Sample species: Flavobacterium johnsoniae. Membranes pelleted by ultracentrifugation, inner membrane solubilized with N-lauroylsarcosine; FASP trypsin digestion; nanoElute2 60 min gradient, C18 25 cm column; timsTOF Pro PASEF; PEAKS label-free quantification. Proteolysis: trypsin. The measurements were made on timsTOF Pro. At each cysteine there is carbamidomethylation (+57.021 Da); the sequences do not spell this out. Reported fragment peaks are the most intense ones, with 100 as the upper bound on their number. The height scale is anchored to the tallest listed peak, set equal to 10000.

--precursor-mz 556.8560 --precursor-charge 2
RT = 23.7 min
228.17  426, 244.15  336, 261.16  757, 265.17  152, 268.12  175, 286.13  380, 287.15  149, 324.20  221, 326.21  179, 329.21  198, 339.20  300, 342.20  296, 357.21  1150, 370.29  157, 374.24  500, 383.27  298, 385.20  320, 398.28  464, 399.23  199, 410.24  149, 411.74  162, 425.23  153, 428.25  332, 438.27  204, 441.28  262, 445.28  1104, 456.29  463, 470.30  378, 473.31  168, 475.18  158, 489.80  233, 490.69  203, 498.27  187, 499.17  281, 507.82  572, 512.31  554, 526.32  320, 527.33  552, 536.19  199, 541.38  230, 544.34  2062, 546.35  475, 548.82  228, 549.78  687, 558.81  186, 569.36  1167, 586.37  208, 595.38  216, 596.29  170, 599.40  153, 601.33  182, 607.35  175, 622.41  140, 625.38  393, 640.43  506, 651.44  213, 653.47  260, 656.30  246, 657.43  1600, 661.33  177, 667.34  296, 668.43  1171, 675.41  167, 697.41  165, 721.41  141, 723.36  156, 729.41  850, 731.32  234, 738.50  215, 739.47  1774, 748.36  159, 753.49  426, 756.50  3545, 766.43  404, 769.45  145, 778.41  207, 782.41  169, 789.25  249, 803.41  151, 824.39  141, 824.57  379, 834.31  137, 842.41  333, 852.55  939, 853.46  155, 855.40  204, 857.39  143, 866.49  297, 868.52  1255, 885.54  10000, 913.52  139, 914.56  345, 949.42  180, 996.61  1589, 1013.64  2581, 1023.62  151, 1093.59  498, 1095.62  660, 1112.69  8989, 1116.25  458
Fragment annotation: 261.16 [y2+ +NK] | 374.24 [y3+ +I] | 445.28 [y4+ +A] | 544.34 [y5+ +V] | 657.43 [y6+ +I] | 329.21 [y6++] | 756.50 [y7+ +V] | 885.54 [y8+ +E] | 1013.64 [y9+ +K] | 228.17 [b2+ +VK] | 357.21 [b3+ +E] | 456.29 [b4+ +V] | 569.36 [b5+ +I] | 668.43 [b6+ +V] | 739.47 [b7+ +A] | 852.55 [b8+ +I] | 428.25 [y4-NH3+] | 868.52 [y8-NH3+] | 996.61 [y9-NH3+] | 339.20 [b3-H2O+] | 438.27 [b4-H2O+] | 326.21 [b6-NH3++] | 541.38 [a5+] | 470.30 [KEVI internal]
Interpretation: VKEVIVAINK
Confidence: 0.99
Mods: none
Elemental formula: C51H93N13O14
Intensity explained: 54%
Cleavages seen: 8 of 9
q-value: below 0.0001
Neutral mass: 1111.697 Da
Residues the ladder does not order: N9-K10